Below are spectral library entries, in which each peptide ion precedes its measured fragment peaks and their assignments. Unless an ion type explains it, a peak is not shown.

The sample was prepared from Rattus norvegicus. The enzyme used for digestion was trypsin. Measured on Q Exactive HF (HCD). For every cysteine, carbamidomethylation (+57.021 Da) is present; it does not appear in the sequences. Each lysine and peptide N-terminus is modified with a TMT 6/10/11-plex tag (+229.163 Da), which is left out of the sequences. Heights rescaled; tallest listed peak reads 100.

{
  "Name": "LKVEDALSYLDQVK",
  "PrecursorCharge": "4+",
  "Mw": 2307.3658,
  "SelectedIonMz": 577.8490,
  "mz": [101.072, 102.056, 136.076, 229.119, 230.171, 244.093, 343.254, 376.276, 475.345, 522.330, 557.849, 586.381, 603.406, 614.391, 648.902, 657.908, 700.423, 701.408, 718.433, 730.435, 739.440, 853.495],
  "y": [9, 7, 58, 5, 22, 7, 7, 100, 36, 22, 26, 13, 15, 25, 46, 53, 7, 6, 23, 24, 16, 11],
  "annotation": ["imm(Q)", "imm(E)", "imm(Y)", "int. VE", "tag ion", "int. DQ", "b1", "y1", "y2", "b5++", "b6++", "y3-NH3", "y3", "b7++", "b8-H2O++", "b8++", "y4-H2O", "y4-NH3", "y4", "b9-H2O++", "b9++", "b11++"]
}
Confidence: 99%